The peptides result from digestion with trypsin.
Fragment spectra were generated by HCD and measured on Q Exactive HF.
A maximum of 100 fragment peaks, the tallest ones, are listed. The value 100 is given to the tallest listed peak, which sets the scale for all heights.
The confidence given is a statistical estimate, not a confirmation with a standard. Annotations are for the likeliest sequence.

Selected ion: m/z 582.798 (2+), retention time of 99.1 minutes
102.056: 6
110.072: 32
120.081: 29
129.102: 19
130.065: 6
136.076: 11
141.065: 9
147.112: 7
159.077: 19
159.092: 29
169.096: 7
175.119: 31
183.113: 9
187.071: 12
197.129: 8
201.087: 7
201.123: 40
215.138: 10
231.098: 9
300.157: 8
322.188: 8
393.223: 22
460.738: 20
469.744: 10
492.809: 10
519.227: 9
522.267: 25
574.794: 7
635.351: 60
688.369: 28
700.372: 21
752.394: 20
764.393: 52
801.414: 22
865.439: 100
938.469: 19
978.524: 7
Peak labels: y_1 = 175.119, y_2 = 322.188, y_3 = 393.223, y_4 = 522.267, y_5 = 635.351, y_6 = 764.393, y_7 = 865.439, y_8 = 978.524, b_2 = 187.071, b_3 = 300.157, a_2 = 159.077, internal IT-18 = 197.129, internal EA = 201.087, internal IT = 215.138, internal TE = 231.098, imm(E) = 102.056, imm(F) = 120.081
Potential peptides:
* ADITELEAFR [confident]
PTMs: none; Calculated mass: 1163.5823 Da; Precursor neutral mass: 1163.581 Da; Order not shown by the fragments: A1-D2